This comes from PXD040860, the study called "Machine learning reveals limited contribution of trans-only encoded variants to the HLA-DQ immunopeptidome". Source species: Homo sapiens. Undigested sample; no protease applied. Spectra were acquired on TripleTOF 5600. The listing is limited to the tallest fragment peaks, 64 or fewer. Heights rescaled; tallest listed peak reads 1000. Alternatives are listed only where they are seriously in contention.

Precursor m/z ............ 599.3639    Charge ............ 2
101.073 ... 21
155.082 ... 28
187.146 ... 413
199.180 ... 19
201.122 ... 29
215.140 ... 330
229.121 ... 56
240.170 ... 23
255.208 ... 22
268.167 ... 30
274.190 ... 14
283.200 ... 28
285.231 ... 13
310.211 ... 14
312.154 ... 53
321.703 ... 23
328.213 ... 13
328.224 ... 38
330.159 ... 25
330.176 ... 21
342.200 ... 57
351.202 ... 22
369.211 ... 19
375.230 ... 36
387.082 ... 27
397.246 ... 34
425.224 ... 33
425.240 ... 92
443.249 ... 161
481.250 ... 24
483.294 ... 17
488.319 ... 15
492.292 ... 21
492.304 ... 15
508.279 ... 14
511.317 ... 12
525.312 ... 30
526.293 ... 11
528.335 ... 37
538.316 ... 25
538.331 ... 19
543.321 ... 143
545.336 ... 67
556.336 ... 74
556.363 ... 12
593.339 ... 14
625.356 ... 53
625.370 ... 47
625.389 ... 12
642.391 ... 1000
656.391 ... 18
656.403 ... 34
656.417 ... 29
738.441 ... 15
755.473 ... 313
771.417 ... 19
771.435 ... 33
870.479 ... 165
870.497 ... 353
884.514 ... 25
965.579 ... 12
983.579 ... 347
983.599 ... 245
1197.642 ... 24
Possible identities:
  TLIDLPGITRV [favoured]
  TIIDLPGITRV [outside chance]
Measured neutral mass: 1196.713 Da
Explained peaks (first sequence): {"int PG": 155.08, "a2": 187.15, "b2": 215.14, "int LPG": 268.17, "y2": 274.19, "b3-H2O": 310.21, "y6^2+": 321.70, "b3": 328.22, "int LID": 342.20, "int PGIT": 369.21, "y3": 375.23, "b4-H2O": 425.24, "b4": 443.25, "y9-H2O^2+": 483.29, "y4": 488.32, "y9^2+": 492.29, "int PGITR": 525.31, "a5": 528.34, "b5-H2O": 538.33, "y5": 545.34, "b5": 556.34, "y6-NH3": 625.37, "y6": 642.39, "y7-NH3": 738.44, "y7": 755.47, "y8": 870.50, "y9-H2O": 965.58, "y9": 983.58}